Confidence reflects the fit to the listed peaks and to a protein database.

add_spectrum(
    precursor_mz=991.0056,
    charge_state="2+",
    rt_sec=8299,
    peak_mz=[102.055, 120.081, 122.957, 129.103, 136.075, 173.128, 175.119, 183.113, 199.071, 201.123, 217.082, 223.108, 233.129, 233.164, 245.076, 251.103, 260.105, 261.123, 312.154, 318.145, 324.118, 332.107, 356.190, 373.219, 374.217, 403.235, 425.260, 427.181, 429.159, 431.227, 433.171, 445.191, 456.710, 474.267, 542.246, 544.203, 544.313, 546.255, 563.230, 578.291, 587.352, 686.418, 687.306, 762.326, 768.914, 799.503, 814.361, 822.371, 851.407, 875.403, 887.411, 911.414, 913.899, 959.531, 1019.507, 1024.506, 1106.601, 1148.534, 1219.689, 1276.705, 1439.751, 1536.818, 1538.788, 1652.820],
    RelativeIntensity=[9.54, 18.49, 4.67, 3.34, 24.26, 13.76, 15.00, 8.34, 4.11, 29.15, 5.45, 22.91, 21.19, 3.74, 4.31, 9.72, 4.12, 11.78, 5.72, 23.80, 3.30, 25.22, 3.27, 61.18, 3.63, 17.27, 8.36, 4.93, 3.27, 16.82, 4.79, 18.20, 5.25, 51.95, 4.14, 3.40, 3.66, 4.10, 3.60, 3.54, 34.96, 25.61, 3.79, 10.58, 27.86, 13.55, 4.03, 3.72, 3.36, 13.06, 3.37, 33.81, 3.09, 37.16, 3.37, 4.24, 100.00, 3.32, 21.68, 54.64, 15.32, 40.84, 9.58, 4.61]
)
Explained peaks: y9 = 1106.601, y3 = 373.219, y11 = 1276.705, y4 = 474.267, y13 = 1536.818, y8 = 959.531, y5 = 587.352, b2 = 201.123, y13++ = 768.914, y6 = 686.418, SED internal = 332.107, imm(Y) = 136.075, PYG internal = 318.145, y10 = 1219.689, PY-CO internal = 233.129, imm(F) = 120.081, b4 = 445.191, PYGI internal = 431.227, y12 = 1439.751, y1 = 175.119, a2 = 173.128, y7 = 799.503, b8 = 875.403, PY internal = 261.123, b7 = 762.326, imm(E) = 102.055, b2-H2O = 183.113, b3-H2O = 312.154, SE internal = 217.082, b4-H2O = 427.181, DPYG internal = 433.171, ED internal = 245.076, b5 = 542.246, SE-H2O internal = 199.071, b6-H2O = 687.306, y3-NH3 = 356.190, SEDP internal = 429.159
Candidate: LSEDPYGIFC(cam)LVLTPTR - high
Formula: C90H141N21O27S; Mass error: -3.0 ppm; Intensity explained: 81%; Bond coverage: 13 of 16; From protein: Probable ATP-dependent RNA helicase DDX49 (Ddx49, Q4FZF3); Observed mass: 1979.997 Da

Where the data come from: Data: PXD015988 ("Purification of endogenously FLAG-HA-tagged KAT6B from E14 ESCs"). The sample material stems from Mus musculus. Experimental condition: strain: E14 embryonic stem cells; material: nuclear extract; genotype: endogenous N-terminal FLAG-HA-tagged Kat6b; treatment: FLAG affinity purification, bait KAT6B; extract: anti-FLAG pull-down eluate, in-gel trypsin digest. Proteins were proteolysed with trypsin. The measurements used Orbitrap Fusion Lumos as the mass spectrometer and HCD for fragmentation.